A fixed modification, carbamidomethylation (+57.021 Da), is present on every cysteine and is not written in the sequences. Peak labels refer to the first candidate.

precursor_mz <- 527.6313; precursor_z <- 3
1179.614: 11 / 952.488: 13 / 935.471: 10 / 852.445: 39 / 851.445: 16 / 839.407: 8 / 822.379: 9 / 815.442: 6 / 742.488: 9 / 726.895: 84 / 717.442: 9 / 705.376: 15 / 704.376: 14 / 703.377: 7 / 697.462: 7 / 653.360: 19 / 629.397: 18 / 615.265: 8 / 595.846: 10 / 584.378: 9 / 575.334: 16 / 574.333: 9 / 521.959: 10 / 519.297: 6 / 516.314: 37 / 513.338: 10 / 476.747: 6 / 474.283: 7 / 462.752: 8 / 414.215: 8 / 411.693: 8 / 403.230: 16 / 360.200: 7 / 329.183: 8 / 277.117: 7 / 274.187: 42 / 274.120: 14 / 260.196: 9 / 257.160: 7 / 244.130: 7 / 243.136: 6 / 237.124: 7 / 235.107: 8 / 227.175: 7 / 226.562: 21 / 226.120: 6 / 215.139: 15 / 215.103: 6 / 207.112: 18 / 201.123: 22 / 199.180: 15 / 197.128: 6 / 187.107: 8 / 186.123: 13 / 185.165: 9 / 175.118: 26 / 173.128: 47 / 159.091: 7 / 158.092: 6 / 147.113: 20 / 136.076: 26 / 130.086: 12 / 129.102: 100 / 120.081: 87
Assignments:
| m/z | ion |
|---|---|
| 175.118 | y1 +R |
| 274.187 | y2 +V |
| 403.230 | y3 +E |
| 516.314 | y4 +L |
| 629.397 | y5 +I |
| 742.488 | y6 +L |
| 595.846 | y9^2 +RYE |
| 653.360 | y10^2 +D |
| 726.895 | y11^2 +F |
| 839.407 | b6 |
| 952.488 | b7 +L |
| 476.747 | b7^2 |
| 158.092 | y1-NH3 |
| 257.160 | y2-NH3 |
| 822.379 | b6-NH3 |
| 411.693 | b6-NH3^2 |
| 521.959 | parent-NH3^3 |
| 199.180 | int LI-CO |
| 215.139 | int EL-CO |
| 227.175 | int LI |
| 243.136 | int EL |
| 120.081 | F immonium |
| 136.076 | Y immonium |
Likeliest peptide: KFDRYELILEVR
How sure: 99%
Chemical formula: C73H117N19O20
Monoisotopic mass: 1579.8722 Da
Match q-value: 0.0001
Organism: Fervidobacterium pennivorans
Neutral mass: 1579.872 Da
Order not fixed by the main ion series: R4-E6

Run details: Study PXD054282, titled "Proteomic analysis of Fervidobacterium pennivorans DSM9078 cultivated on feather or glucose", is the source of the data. This sample is of Fervidobacterium pennivorans DSM 9078 origin. The sample: strain: DSM 9078; genome: CP003260. The peptides come from proteins digested with trypsin. Note that the instrument was Orbitrap Exploris 480.